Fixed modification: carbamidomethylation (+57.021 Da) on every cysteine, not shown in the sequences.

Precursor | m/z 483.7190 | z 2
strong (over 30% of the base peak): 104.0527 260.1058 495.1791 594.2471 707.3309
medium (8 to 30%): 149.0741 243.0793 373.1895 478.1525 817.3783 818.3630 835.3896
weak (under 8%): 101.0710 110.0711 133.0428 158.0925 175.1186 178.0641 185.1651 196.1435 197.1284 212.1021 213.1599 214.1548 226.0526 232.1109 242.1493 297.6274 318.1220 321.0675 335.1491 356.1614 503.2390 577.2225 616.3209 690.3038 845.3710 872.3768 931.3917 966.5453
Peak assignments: {"175.1186": "y1 +R", "335.1491": "y2 +C", "495.1791": "y3 +C", "594.2471": "y4 +V", "297.6274": "y4++", "707.3309": "y5 +L", "835.3896": "y6 +Q", "260.1058": "b2 +MQ", "373.1895": "b3 +L", "158.0925": "y1-NH3", "318.1220": "y2-NH3", "478.1525": "y3-NH3", "577.2225": "y4-NH3", "690.3038": "y5-NH3", "818.3630": "y6-NH3", "243.0793": "b2-NH3", "356.1614": "b3-NH3", "232.1109": "a2", "185.1651": "internal-LV-CO", "213.1599": "internal-LV", "214.1548": "internal-QL-CO", "242.1493": "internal-QL", "321.0675": "internal-CC", "101.0710": "imm Q", "104.0527": "imm M", "133.0428": "imm C(cam)"}
Sequence: MQLVCCR (99%)
PTMs: only the fixed ones; Formula: C37H67N13O11S3; Monoisotopic mass: 965.4245 Da; Precursor error: -1.1 ppm; Matched intensity: 85%; Backbone bonds with an ion: 6 of 6; Order taken from the database: none

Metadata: The sample: material: cells. Proteins were subjected to digestion with trypsin. Instrument for these spectra: Orbitrap Fusion Lumos.